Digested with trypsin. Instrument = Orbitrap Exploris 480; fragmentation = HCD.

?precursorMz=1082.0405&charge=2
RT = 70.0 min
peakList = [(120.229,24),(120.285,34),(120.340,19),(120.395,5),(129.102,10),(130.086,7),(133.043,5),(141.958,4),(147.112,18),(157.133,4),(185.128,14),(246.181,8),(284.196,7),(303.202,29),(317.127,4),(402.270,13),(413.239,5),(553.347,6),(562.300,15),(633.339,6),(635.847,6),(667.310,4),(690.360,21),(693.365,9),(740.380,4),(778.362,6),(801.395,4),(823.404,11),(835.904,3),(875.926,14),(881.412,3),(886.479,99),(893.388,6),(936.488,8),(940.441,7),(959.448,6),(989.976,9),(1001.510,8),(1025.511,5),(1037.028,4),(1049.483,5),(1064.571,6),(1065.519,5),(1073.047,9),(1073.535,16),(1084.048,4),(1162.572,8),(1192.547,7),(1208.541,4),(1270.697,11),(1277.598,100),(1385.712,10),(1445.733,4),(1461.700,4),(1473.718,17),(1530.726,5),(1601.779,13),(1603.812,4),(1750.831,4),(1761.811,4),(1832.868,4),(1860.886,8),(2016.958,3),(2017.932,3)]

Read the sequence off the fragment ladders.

The precursor ion (m/z 1082.0405, charge 2+) has a neutral mass of 2162.066 Da.

Reading the y ions from the C-terminus, with water plus a proton (19.018) as the start:
y1 147.112: +128.094 = K
y2 246.181: +99.069 = V
y3 303.202: +57.021 = G
y4 402.270: +99.068 = V
y5 562.300: +160.030 = C(+57.02)
y6 633.339: +71.039 = A
y7 690.360: +57.021 = G
y9 886.479: +196.119 = perhaps P + V (order unknown)
y10 1001.510: +115.031 = D
y12 1270.697: +269.187 = perhaps L/I + R (order unknown)
y13 1385.712: +115.015 = D
y ion 1750.831: +365.119 = a stretch of undetermined residues
From the end of the y ladder to the whole peptide (MH+): 412.24 = a stretch of undetermined residues

Series: b; read from: N-terminus; start: a proton (1.007):
b2 185.128: +184.121 = perhaps A + L/I (order unknown)
b3 284.196: +99.068 = V
b4 413.239: +129.043 = E
b ion 778.362: +365.123 = a stretch of undetermined residues
b ion 893.388: +115.026 = D
b ion 1049.483: +156.095 = R
b ion 1162.572: +113.089 = L/I
b ion 1277.598: +115.026 = D
b ion 1473.718: +196.120 = perhaps P + V (order unknown)
b ion 1530.726: +57.008 = G
b ion 1601.779: +71.053 = A
b ion 1761.811: +160.032 = C(+57.02)
b ion 1860.886: +99.075 = V
b ion 2016.958: +156.072 = perhaps G + V (order unknown)
The last b ion falls 128.11 short of MH+ minus water, which corresponds to K

So far the sequence reads [184.121 Da]VE[365.123 Da]DRLD[196.120 Da]GAC(cam)VGVK, with masses in place of the unread parts. L = Leu or Ile.

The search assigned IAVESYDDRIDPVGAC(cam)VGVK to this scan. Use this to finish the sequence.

184.121: IA, 184.121 by calculation
365.123: SYD, 365.122 by calculation
196.120: PV, 196.121 by calculation
Whole peptide: calculated 2162.068 Da, measured 2162.066.

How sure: very strong
Marked peaks: 147.11 y1 | 246.18 y2 | 303.20 y3 | 402.27 y4 | 562.30 y5 | 633.34 y6 | 690.36 y7 | 886.48 y9 | 1001.51 y10 | 1270.70 y12 | 635.85 y12 2+ | 1385.71 y13 | 693.37 y13 2+ | 1750.83 y16 | 875.93 y16 2+ | 940.44 y17 2+ | 989.98 y18 2+ | 1025.51 y19 2+ | 185.13 b2 | 284.20 b3 | 413.24 b4 | 778.36 b7 | 893.39 b8 | 1049.48 b9 | 1162.57 b10 | 1277.60 b11 | 1473.72 b13 | 1530.73 b14 | 1601.78 b15 | 801.40 b15 2+ | 1761.81 b16 | 881.41 b16 2+ | 1860.89 b17 | 959.45 b18 2+ | 2016.96 b19 | 129.10 y1-H2O | 130.09 y1-NH3 | 823.40 y15-H2O 2+ | 157.13 a2 | 1445.73 a13 | 1073.05 prec-H2O 2+ | 1073.54 prec-NH3 2+ | 317.13 int(C(cam)VG) | 133.04 Imm-C(cam)